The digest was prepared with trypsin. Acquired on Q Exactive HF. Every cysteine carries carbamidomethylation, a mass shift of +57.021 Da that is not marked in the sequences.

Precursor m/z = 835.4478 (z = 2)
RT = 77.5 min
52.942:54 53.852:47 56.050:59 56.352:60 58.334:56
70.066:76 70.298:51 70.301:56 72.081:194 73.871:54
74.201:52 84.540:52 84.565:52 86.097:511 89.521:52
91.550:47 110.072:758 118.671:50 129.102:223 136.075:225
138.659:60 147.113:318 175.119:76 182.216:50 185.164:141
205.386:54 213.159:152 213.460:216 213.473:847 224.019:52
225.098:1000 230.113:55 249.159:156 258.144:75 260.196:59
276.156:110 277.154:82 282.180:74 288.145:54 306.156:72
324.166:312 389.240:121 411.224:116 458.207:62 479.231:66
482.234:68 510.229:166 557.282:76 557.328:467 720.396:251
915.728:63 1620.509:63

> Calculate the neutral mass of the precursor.
Evaluating 2 × (m/z − 1.00728) gives 1668.881 Da.

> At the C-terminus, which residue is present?
Lysine, i.e. K.

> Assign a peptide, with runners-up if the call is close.
HSVGEELVVYPALEK, very strong

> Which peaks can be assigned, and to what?
70.066: imm(P)
72.081: imm(V)
86.097: imm(L/I)
110.072: imm(H)
129.102: y(1)-H2O+
136.075: imm(Y)
147.113: y(1)+
185.164: int(LV-CO)
213.159: int(LV)
225.098: b(2)+
258.144: y(2)-H2O+
276.156: y(2)+
282.180: int(PAL)
306.156: b(3)-H2O+
324.166: b(3)+
389.240: y(3)+
411.224: int(PALE)
482.234: a(5)+
510.229: b(5)+
557.282: b(10)++
557.328: y(5)+
720.396: y(6)+

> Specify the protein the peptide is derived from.
HHE domain-containing protein (CNAG_00315, J9VIQ1), residues 87 to 101.

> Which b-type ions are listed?
b2, b3, b5 and b10.